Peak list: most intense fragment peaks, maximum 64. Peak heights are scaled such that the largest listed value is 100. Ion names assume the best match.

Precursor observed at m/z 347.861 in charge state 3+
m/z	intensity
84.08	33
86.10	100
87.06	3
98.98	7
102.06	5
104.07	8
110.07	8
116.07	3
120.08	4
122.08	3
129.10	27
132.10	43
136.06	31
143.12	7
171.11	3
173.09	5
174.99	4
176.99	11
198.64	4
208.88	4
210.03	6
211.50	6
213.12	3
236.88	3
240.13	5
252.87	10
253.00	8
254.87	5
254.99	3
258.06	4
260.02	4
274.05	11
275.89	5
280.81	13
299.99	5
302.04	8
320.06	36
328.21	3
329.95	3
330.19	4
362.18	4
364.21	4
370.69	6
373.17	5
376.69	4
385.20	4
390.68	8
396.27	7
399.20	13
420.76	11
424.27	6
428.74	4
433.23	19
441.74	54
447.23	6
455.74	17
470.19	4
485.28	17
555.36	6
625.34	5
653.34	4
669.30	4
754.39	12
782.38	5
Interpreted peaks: 132.10 = y1 +L | 555.36 = y5 | 373.17 = b3 +KED | 370.69 = b6²⁺ +NPR | 399.20 = b7²⁺ +G | 455.74 = b8²⁺ +L | 240.13 = b2-H2O | 470.19 = b4-NH3 | 362.18 = b6-NH3²⁺ | 390.68 = b7-NH3²⁺ | 447.23 = b8-NH3²⁺ | 424.27 = internal-PRGL | 84.08 = immonium K-NH3 | 86.10 = immonium L/I | 87.06 = immonium N | 102.06 = immonium E
Top candidate: KEDNPRGLL (prob. 0.99)
Mods: none | Calculated monoisotopic mass: 1040.5615 Da | Intensity explained: 38% | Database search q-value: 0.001 | Source protein: KRR1 small subunit processome component homolog (KRR1, Q13601) | Observed mass: 1040.561 Da

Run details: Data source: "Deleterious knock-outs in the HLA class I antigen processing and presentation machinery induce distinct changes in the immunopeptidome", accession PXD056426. The sample was sourced from Homo sapiens. The peptides under study were measured in the absence of a protease digestion step. The mass spectrometer used was Q Exactive HF, with HCD as the fragmentation method.